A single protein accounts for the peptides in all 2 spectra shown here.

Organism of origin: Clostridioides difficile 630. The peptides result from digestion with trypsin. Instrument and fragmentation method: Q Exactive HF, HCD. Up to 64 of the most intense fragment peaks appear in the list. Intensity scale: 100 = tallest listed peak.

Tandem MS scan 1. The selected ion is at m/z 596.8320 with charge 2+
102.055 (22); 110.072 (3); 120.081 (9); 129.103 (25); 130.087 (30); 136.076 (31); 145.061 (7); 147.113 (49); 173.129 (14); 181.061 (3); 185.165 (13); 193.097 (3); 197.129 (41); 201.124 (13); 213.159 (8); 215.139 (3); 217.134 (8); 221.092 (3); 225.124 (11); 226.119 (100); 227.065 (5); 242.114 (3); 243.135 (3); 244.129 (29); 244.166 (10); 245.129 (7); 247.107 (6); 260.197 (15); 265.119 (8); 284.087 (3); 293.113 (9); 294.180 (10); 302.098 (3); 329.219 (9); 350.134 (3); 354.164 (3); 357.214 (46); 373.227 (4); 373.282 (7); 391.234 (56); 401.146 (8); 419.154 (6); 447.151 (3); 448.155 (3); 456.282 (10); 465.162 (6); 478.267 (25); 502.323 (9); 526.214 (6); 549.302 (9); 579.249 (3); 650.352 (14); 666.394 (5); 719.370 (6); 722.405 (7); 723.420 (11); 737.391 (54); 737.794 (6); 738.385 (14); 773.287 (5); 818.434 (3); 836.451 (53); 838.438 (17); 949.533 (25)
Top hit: [Carbamyl]-TVIVSTASPFK - probable
Fragment assignments: 120.08 is immonium F | 129.10 is y1-H2O | 130.09 is y1-NH3 | 145.06 is b1 | 147.11 is y1 | 185.17 is int(VI-CO) | 213.16 is int(VI) | 217.13 is int(PF-CO) | 226.12 is b2-H2O | 244.13 is b2 | 245.13 is int(PF) | 294.18 is y2 | 329.22 is a3 | 357.21 is b3 | 391.23 is y3 | 456.28 is b4 | 478.27 is y4 | 549.30 is y5 | 650.35 is y6 | 719.37 is y7-H2O | 818.43 is y8-H2O | 836.45 is y8 | 949.53 is y9

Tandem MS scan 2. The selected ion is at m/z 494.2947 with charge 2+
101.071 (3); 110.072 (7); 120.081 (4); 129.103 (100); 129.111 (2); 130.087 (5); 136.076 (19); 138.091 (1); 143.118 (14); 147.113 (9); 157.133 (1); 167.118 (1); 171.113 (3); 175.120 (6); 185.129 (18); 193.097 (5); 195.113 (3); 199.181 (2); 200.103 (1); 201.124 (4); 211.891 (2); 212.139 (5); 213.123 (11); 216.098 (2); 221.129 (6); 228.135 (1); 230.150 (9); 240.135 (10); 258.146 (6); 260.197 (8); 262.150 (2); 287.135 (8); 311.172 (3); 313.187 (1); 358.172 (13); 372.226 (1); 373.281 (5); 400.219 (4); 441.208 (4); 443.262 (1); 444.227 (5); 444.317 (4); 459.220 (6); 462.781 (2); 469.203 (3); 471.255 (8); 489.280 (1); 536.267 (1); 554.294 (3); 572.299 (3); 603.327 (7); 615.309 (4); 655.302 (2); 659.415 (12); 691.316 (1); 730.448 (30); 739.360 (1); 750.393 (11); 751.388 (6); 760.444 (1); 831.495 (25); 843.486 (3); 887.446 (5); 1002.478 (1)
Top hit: [Carbamidomethyl]-VTASQAIIK - probable
Fragment assignments: 101.07 is immonium Q | 129.10 is a1 | 130.09 is y1-NH3 | 147.11 is y1 | 157.13 is int(AI-CO) | 185.13 is int(AI) | 200.10 is int(QA) | 216.10 is int(SQ) | 230.15 is a2 | 240.14 is b2-H2O | 258.15 is b2 | 260.20 is y2 | 287.14 is int(ASQ) | 311.17 is b3-H2O | 313.19 is int(QAI) | 358.17 is int(ASQA) | 373.28 is y3 | 400.22 is int(SQAI) | 444.32 is y4 | 615.31 is b6 | 659.42 is y6 | 730.45 is y7 | 831.50 is y8

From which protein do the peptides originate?
Threonine synthase (thrC, Q185Q9).

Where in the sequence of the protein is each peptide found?
VTASQAIIK (13-21), TVIVSTASPFK (417-427).

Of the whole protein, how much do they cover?
20 of 493 residues (4%).